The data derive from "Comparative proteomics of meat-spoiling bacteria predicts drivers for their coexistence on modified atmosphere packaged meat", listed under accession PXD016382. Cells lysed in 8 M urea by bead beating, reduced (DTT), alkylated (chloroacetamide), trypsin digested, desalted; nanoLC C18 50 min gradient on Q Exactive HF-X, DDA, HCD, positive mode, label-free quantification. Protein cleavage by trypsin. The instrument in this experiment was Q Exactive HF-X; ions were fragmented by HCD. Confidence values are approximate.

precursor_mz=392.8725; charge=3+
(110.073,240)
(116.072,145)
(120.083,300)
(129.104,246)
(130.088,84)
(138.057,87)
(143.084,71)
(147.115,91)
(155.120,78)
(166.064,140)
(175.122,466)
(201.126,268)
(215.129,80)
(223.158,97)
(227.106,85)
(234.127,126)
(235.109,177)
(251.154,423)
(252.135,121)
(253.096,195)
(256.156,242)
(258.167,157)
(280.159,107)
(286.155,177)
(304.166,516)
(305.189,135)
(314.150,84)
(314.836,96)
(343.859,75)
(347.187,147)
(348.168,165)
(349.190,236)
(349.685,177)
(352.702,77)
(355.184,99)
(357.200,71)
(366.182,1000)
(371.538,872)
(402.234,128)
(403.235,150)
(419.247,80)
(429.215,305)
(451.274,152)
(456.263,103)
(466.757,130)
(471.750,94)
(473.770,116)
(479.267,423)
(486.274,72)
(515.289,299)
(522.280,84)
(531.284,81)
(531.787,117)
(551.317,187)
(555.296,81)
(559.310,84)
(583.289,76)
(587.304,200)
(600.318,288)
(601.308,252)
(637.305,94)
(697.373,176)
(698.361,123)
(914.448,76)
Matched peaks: 175.12 is y1 +R, 419.25 is y3 +PF, 352.70 is y5^2 +ER, 402.23 is y6^2 +V, 466.76 is y7^2 +E, 515.29 is y8^2 +P, 343.86 is y8^3, 371.54 is precursor-CH4SO^3, 120.08 is imm F
Peptide call: M(+15.99)PEVERPFR (0.90)
Precursor error: +16.9 ppm; Matched intensity: 20%; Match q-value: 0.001; Precursor neutral mass: 1175.596 Da; Order not fixed by the main ion series: E5-R6, P7-F8